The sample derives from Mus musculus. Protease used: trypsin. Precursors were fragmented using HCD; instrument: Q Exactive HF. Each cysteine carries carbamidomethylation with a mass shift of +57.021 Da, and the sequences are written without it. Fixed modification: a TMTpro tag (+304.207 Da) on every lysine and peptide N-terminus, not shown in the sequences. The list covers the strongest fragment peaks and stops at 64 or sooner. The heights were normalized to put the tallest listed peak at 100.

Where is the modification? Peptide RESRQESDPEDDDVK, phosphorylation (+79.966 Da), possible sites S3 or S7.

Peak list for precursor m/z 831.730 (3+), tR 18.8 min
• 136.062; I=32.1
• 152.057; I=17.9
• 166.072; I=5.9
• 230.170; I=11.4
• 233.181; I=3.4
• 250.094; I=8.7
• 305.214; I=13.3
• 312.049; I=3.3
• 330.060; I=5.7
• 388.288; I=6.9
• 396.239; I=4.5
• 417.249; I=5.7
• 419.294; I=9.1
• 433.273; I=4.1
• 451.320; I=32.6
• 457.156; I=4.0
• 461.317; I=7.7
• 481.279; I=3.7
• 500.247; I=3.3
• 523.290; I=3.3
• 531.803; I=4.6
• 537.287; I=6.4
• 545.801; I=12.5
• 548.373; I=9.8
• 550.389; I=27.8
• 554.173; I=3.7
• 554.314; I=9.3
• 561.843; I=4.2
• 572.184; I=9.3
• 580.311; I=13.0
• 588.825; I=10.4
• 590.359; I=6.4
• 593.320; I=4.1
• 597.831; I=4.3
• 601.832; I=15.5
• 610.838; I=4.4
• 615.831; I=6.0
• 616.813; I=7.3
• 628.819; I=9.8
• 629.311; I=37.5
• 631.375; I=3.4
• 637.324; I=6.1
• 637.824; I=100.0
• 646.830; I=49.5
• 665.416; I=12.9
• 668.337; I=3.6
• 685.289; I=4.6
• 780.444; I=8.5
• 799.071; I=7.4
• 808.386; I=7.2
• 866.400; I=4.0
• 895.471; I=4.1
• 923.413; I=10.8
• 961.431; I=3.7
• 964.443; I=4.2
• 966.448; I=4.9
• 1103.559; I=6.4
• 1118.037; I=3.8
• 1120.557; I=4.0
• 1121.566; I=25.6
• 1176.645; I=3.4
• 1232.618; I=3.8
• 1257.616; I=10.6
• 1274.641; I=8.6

The site that agrees with b4^2 at 417.249, b5^2 at 481.279 and b6^2 at 545.801 is S7 and not S3. Modified at S7: RESRQES(+79.97)DPEDDDVK.

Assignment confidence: 99%
Assignments: 637.824 b8-H3PO4^2, 451.320 y1, 550.389 y2, 1121.566 y7, 305.214 whole tag, 580.311 b7-H3PO4^2, 665.416 y3, 545.801 b6^2, 923.413 b13-H3PO4^2, 572.184 int PEDDD, 1274.641 b8-H3PO4, 780.444 y4, 461.317 b1, 799.071 parent-H3PO4^3, 808.386 b11-H3PO4^2, 590.359 b2, 1103.559 y7-H2O, 537.287 b6-NH3^2, 417.249 b4^2, 895.471 y5, 457.156 int DPED, 481.279 b5^2